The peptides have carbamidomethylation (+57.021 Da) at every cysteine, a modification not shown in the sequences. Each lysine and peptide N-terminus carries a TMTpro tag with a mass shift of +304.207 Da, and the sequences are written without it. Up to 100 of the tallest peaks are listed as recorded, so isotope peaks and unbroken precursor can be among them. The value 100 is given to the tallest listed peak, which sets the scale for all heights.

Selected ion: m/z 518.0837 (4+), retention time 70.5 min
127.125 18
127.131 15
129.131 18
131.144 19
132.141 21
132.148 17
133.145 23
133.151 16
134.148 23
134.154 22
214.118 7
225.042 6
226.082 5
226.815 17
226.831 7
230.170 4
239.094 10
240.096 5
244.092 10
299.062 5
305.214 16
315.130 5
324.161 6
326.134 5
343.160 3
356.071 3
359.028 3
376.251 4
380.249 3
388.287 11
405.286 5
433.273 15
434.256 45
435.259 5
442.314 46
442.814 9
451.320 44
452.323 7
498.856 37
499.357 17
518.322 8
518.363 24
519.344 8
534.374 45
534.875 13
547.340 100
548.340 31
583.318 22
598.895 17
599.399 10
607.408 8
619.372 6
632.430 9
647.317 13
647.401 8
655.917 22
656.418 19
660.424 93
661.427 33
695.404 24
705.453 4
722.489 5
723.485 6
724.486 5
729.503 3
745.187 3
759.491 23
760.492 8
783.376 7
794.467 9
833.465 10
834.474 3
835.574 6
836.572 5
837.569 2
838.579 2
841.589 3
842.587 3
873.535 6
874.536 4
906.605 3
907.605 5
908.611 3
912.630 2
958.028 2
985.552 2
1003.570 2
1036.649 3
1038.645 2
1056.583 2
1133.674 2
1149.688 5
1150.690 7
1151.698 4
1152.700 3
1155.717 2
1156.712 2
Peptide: ELIVNEALKK
Confidence in the match: near certain, 99%
Not ruled out: none close
PTMs: only the fixed ones
Elemental formula: C76[13C]21H168N16[15N]6O25
Mass error: -1.0 ppm
Share of listed intensity explained: 73%
Backbone bonds with an ion: 9 of 9
Peak labels:
ion	m/z
tag reporter	127.125
tag reporter	127.131
tag reporter	129.131
tag reporter	131.144
tag reporter	132.141
tag reporter	132.148
tag reporter	133.145
tag reporter	133.151
tag reporter	134.148
tag reporter	134.154
int. VN	214.118
int. NE-H2O	226.082
int. NE	244.092
intact tag	305.214
int. NEA	315.130
int. VNE	343.160
b(1)	434.256
b(1) M+1	435.259
y(2)^2	442.314
y(2)^2 M+1	442.814
y(1)	451.320
y(1) M+1	452.323
y(3)^2	498.856
y(3)^2 M+1	499.357
y(4)^2	534.374
y(4)^2 M+1	534.875
b(2)	547.340
b(2) M+1	548.340
y(5)^2	598.895
y(5)^2 M+1	599.399
a(3)	632.430
y(6)-NH3^2	647.401
y(6)^2	655.917
y(6)^2 M+1	656.418
b(3)	660.424
b(3) M+1	661.427
y(7)^2	705.453
b(4)	759.491
b(4) M+1	760.492
b(5)	873.535
b(5) M+1	874.536
b(6)-NH3	985.552
b(7)-NH3	1056.583

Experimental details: The material is from Bdellovibrio bacteriovorus HD100. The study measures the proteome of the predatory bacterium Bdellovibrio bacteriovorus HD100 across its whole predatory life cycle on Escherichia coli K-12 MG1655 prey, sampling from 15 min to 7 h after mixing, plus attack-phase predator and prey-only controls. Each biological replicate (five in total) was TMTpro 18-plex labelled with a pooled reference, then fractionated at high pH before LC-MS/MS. The digest was prepared with trypsin. Instrument | Orbitrap Fusion Lumos.